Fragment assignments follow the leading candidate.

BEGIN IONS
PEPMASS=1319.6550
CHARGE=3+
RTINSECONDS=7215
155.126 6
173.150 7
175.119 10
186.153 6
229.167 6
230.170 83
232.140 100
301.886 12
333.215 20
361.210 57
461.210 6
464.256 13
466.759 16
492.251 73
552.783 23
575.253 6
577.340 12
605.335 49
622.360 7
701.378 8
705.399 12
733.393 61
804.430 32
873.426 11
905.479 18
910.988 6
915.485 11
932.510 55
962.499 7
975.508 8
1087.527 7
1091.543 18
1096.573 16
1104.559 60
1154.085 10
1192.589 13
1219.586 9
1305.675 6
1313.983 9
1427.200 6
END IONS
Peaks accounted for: [(232.14, "y2"), (230.17, "whole tag"), (492.25, "b2"), (733.39, "b4"), (1104.56, "y8"), (361.21, "b1"), (932.51, "y6"), (605.34, "b3"), (804.43, "b5"), (552.78, "y8++"), (333.22, "a1"), (905.48, "b6"), (1091.54, "b8"), (466.76, "y6++"), (1096.57, "y15++"), (1192.59, "b9"), (464.26, "a2"), (577.34, "a3"), (705.40, "a4"), (915.49, "y6-NH3"), (175.12, "y1"), (1154.09, "y16++"), (1313.98, "precursor-NH3+++"), (1219.59, "y9"), (701.38, "int(DK[+229.1629]NN)"), (975.51, "y13++"), (962.50, "b7"), (1087.53, "y8-NH3"), (1305.68, "b10"), (575.25, "y5"), (1427.20, "b21++"), (461.21, "y4"), (910.99, "y12++")]
Call: [+229.1629]-MMLQATGETITEDDIEELMK[+229.1629]DGDK[+229.1629]NNDGR
Conf.: secure, 99%
Elemental formula: C155[13C]12H277N40[15N]3O60S3
Precursor mass error: +0.3 ppm
Cleavages seen: 21 of 28
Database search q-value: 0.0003
From protein: Troponin C, slow skeletal and cardiac muscles (Tnnc1, P19123)
Order taken from the database: T11-D13, I15-E16, L18-K20, G22-D23, N26-D27

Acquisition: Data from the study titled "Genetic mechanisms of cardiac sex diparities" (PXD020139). Species sampled: Mus musculus. Conditions of this sample: material: heart; mixed conditions: sexes and strains or genotypes in one TMT set; fraction: 3. Digested with trypsin. Instrument = Q Exactive HF; fragmentation = HCD.